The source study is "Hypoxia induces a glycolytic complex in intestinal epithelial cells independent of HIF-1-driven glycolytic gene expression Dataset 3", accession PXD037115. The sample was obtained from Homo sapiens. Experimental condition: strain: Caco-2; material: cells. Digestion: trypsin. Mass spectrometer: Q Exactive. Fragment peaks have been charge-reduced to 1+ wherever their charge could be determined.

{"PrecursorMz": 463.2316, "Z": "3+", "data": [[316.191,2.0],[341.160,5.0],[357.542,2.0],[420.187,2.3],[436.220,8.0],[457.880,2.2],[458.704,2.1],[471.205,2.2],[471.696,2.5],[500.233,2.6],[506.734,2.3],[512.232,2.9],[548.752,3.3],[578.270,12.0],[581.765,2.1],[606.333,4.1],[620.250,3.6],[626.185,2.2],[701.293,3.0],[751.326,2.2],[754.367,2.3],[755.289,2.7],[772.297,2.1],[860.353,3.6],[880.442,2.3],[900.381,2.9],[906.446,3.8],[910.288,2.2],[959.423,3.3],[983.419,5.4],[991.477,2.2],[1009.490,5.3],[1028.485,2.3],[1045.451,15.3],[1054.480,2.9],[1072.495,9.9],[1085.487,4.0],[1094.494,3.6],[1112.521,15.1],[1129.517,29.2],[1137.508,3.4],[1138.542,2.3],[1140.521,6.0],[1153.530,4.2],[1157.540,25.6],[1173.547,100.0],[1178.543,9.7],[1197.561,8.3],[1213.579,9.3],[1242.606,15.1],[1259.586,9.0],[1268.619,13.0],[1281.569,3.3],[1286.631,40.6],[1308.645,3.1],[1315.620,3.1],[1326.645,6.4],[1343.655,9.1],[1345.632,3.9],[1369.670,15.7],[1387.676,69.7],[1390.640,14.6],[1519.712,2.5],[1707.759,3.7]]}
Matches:
* TLTLVDTGIGMTK and a calcium ion in place of two protons (+37.947 Da), position not fixed by the fragments [65%]
* TLTIVDTGIGMTK + a calcium ion in place of two protons (+37.947 Da) (site open) [25%]
Neutral mass: 1386.673 Da
Peak annotations, assuming the first:
| m/z | ion |
|---|---|
| 1173.547 | y11 |
| 1387.676 | precursor |
| 1286.631 | y12 |
| 1268.619 | y12-H2O |
| 578.270 | y11-H2O^2 |
| 1072.495 | y10 |
| 436.220 | y4 |
| 1140.521 | b11 |
| 1009.490 | b10 |
| 606.333 | y6 |
| 860.353 | y8 |
| 959.423 | y9 |
| 1054.480 | y10-H2O |
| 471.696 | y9-NH3^2 |
| 471.205 | y9-H2O^2 |
| 991.477 | b10-H2O |
| 316.191 | b3 |